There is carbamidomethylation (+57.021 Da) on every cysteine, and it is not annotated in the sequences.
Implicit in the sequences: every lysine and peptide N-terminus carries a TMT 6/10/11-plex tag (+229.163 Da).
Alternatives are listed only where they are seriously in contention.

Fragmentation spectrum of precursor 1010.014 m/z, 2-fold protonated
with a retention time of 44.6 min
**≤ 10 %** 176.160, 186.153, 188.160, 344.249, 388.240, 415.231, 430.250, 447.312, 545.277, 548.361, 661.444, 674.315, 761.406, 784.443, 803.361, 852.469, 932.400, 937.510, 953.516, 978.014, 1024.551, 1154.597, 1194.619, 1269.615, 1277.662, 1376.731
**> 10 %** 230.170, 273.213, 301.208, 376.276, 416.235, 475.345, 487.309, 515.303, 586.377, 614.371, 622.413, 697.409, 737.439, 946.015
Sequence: ADVVM[Oxidation]SM[Oxidation]ATDDFVK 0.99
Modified residues: oxidation on M5 and oxidation on M7; Calculated monoisotopic mass: 2018.0106 Da; Cleavages seen: 12 of 13; Precursor neutral mass: 2018.013 Da
Fragment annotation: 230.170 is whole tag, 273.213 is a1, 301.208 is b1, 376.276 is y1, 388.240 is a2, 416.235 is b2, 475.345 is y2, 487.309 is a3, 515.303 is b3, 586.377 is a4, 614.371 is b4, 622.413 is y3, 697.409 is b5-64, 737.439 is y4, 761.406 is b5, 784.443 is b6-64, 852.469 is y5, 953.516 is y6, 978.014 is p-64(2+), 1024.551 is y7, 1194.619 is y9-64
Probable co-eluting peptide: AEDEEEINAELTAK (2+), giving 430.250 is b2, 447.312 is y2, 545.277 is b3, 548.361 is y3, 661.444 is y4, 674.315 is b4, 803.361 is b5, 932.400 is b6

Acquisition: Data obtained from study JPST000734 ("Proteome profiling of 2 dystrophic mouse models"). The sample derives from Mus musculus. Sample conditions: strain: C57BL/6 background; material: tibialis anterior muscle; health: mixed: healthy and Duchenne muscular dystrophy models; time: 80 weeks of age; multiplexed genotypes: wild type, mdx, mdx52 (3 mice each); fraction: IEF fraction 12. Digestion of the proteins employed trypsin. Mass spectrometer Q Exactive, fragmentation HCD.